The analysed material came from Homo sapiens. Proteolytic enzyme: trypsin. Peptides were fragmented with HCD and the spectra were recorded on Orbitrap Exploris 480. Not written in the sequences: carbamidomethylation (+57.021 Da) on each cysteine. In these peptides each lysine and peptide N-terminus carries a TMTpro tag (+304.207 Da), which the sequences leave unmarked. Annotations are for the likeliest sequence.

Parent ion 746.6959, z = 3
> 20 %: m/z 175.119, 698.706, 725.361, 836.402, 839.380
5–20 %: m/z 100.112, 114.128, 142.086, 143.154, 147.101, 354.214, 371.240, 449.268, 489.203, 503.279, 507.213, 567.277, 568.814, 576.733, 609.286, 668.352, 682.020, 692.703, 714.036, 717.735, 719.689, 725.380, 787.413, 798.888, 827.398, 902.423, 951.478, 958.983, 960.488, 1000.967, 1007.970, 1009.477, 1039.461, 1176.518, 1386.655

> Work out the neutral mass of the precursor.
2237.066 Da, found by subtracting 1.00728 from the m/z and multiplying the difference by 3.

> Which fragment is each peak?
175.119 y1
371.240 y3
839.380 y6
1039.461 y8
1176.518 y9
1386.655 y11
836.402 y13^2
567.277 b2
354.214 y3-NH3
827.398 y13-H2O^2
503.279 b2-CH4SO
714.036 parent-H3PO4^3
725.361 parent-CH4SO^3

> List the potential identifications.
M(ox)DERPIHAEPQY(ph)PVR
P(correct): 99%

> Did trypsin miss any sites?
Zero.

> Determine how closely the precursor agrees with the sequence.
The error is +1.5 ppm, given a calculated m/z of 746.6948.

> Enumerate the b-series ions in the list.
b2.